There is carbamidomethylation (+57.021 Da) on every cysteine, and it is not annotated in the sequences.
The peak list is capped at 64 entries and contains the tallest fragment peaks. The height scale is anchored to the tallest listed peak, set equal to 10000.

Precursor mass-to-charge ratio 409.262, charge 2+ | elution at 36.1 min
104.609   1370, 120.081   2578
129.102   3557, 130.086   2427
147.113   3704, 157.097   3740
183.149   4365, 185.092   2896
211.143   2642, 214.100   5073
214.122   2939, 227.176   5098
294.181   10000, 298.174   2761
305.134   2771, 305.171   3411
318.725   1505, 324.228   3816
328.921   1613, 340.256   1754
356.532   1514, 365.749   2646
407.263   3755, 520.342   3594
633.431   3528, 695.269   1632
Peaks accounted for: y1 (147.11); y2 (294.18); y3 (407.26); y4 (520.34); y5 (633.43); y6^2+ (365.75); b2 (185.09); b3 (298.17); y1-H2O (129.10); y1-NH3 (130.09); a2 (157.10); internal PL-CO (183.15); internal PL (211.14); internal LL (227.18); internal PLL (324.23); internal LLI (340.26); Imm-F (120.08)
Peptide matches:
1. SPLLIFK	0.99
Modifications: none
Chemical formula: C41H68N8O9
Bonds covered: 6 of 6
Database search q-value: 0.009
Measured neutral mass: 816.509 Da
Order not fixed by the main ion series: none

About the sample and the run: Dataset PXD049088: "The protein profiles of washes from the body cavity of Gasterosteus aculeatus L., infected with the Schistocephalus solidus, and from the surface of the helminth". Organisms in this study: Gasterosteus aculeatus and Schistocephalus solidus. The study characterises excretory–secretory proteins likely involved in the interaction between the tapeworm Schistocephalus solidus and its intermediate host, the three-spined stickleback. Combined washes of the body cavity of infected fish and of the parasite surface (samples 5–8) were compared with body cavity washes of uninfected fish (samples 1–4) by nLC–MS/MS. Recorded for this sample: setting: wild-caught, freshwater lake. Cleavage enzyme: trypsin. Instrument for these spectra: Q Exactive HF-X.